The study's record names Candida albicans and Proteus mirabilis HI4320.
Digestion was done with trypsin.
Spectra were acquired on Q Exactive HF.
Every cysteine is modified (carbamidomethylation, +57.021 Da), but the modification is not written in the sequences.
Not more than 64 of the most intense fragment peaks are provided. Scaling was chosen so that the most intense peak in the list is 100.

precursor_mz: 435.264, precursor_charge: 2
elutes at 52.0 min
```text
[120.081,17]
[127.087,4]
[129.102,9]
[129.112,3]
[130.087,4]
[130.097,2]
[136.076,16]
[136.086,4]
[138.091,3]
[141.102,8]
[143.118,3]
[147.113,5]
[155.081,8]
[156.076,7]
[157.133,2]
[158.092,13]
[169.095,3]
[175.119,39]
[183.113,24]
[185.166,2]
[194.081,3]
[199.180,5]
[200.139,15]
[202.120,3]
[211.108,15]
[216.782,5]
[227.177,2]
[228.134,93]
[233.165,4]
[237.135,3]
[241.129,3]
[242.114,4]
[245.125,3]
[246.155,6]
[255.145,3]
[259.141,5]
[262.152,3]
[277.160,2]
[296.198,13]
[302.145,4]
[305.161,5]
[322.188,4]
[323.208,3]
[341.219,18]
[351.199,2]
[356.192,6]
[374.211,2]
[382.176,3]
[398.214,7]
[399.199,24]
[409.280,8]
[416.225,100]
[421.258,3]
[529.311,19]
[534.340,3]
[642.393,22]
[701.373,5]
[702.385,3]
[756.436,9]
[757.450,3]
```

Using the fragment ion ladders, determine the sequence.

With m/z 435.264 and charge 2+, the precursor has a neutral mass of 868.513 Da.

With water plus a proton (19.018) as the starting point, the y ladder from the C-terminus reads:
y1 175.119: +156.101 = R
y2 262.152: +87.033 = S
y4 416.225: +154.073 = perhaps G + P (order unknown)
y5 529.311: +113.086 = L/I
y6 642.393: +113.082 = L/I
y7 756.436: +114.043 = N
Difference between MH+ and the last y ion: 113.08 = L/I

Start at 1.007 (a proton) and follow the b series from the N-terminus:
b2 228.134: +227.127 = perhaps A + R, or L/I + N, or Q + V (order unknown)
b3 341.219: +113.085 = L/I

From these steps alone: LNLL<gap 154.073>SR. L = Leu or Ile.

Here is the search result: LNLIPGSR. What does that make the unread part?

PG accounts for the 154.073 gap (calc. 154.074).
Its calculated mass is 868.513 Da, and the precursor gives 868.513.

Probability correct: 99%
Annotated peaks:
416.225: y4
228.134: b2
175.119: y1
399.199: y4-NH3
642.393: y6
529.311: y5
341.219: b3
211.108: b2-NH3
200.139: a2
158.092: y1-NH3
756.436: y7
155.081: int(PG)
398.214: y4-H2O
199.180: int(LI-CO)
242.114: int(PGS)
127.087: int(PG-CO)
302.145: y3-NH3
323.208: b3-H2O
245.125: y2-NH3
262.152: y2
129.112: imm R
227.177: int(LI)